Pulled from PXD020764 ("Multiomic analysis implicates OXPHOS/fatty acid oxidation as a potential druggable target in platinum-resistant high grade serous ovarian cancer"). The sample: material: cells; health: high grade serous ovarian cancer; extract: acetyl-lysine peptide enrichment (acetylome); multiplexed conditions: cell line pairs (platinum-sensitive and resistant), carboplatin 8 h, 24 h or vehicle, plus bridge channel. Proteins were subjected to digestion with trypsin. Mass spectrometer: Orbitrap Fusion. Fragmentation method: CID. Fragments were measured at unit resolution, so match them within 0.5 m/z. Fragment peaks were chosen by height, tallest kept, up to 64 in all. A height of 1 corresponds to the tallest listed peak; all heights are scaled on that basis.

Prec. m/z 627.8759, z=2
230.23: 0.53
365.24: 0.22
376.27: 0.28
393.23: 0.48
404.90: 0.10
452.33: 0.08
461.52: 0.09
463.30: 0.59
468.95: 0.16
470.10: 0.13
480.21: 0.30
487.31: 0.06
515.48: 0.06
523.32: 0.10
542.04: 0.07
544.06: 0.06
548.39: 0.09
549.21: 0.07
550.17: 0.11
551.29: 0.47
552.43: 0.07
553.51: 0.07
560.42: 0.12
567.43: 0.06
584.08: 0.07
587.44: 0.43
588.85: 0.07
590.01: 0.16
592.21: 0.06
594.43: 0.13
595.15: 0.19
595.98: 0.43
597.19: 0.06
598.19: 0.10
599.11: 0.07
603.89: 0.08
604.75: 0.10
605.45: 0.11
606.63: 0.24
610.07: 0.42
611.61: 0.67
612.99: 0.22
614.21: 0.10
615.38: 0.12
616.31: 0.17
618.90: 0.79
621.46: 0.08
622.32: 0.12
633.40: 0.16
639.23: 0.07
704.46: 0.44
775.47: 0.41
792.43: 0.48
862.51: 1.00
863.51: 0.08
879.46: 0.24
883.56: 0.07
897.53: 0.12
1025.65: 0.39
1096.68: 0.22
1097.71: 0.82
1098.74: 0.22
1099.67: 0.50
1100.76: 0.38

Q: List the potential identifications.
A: (tmt)-YSAAK(ac)SK(tmt) [99%]

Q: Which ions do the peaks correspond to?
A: 862.51 (y6), 618.90 (parent-H2O++), 463.30 (y2), 393.23 (b1), 792.43 (b5), 551.29 (b3), 704.46 (y4), 775.47 (y5), 480.21 (b2), 376.27 (y1), 879.46 (b6), 365.24 (a1), 616.31 (y3-NH3), 633.40 (y3), 622.32 (b4), 615.38 (y3-H2O), 523.32 (a3), 863.51 (y6 M+1), 452.33 (a2), 552.43 (b3 M+1)

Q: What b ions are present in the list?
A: b1, b2, b3, b4, b5 and b6.

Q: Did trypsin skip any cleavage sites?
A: No, none.

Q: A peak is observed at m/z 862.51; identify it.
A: Assignment for m/z 862.51: y6, i.e. the last 6 residues (SAAKSK), charge 1+.

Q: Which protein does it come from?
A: Large ribosomal subunit protein eL6 (RPL6, Q02878), residues 73 to 79.